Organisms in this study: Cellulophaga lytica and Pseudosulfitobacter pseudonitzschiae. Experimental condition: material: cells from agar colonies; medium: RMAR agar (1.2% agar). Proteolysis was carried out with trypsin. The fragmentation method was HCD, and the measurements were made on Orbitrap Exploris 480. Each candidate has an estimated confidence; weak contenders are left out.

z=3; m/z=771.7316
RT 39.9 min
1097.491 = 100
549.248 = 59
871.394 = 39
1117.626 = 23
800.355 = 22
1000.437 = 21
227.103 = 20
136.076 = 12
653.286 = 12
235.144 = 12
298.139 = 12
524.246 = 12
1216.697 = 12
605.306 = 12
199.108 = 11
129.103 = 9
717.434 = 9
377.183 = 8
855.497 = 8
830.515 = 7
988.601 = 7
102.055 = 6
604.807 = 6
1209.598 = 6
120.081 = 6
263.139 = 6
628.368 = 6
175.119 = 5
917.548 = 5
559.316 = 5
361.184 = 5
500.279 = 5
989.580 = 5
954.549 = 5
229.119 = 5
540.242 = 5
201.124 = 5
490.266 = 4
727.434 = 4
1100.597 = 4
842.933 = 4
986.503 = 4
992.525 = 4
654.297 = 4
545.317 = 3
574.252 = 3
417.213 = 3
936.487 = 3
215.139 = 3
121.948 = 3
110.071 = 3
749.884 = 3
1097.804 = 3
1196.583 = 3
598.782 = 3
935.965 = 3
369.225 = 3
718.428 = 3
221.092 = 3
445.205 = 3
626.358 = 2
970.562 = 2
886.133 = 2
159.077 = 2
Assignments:
m/z 175.119: y1
m/z 361.184: y3
m/z 524.246: y4
m/z 653.286: y5
m/z 800.355: y6
m/z 871.394: y7
m/z 1000.437: y8
m/z 1097.491: y9
m/z 549.248: y9++
m/z 598.782: y10++
m/z 263.139: b2
m/z 377.183: b3
m/z 490.266: b4
m/z 717.434: b6
m/z 830.515: b7
m/z 917.548: b8
m/z 1117.626: b10
m/z 559.316: b10++
m/z 1216.697: b11
m/z 540.242: y9-H2O++
m/z 654.297: y11-H2O++
m/z 1100.597: b10-NH3
m/z 235.144: a2
m/z 159.077: internal SA
m/z 199.108: internal PE-CO
m/z 201.124: internal LS
m/z 221.092: internal YG
m/z 227.103: internal PE
m/z 229.119: internal EV
m/z 298.139: internal PEA
m/z 445.205: internal PEAF
m/z 574.252: internal PEAFE
m/z 102.055: Imm-E
m/z 120.081: Imm-F
m/z 136.076: Imm-Y
First choice: YVNLKVLSAEVPEAFEYGER
Posterior probability: 99%
PTMs: none
Explained intensity: 79%
Backbone bonds with an ion: 15 of 19
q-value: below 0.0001
Organism: Cellulophaga lytica
Precursor neutral mass: 2312.173 Da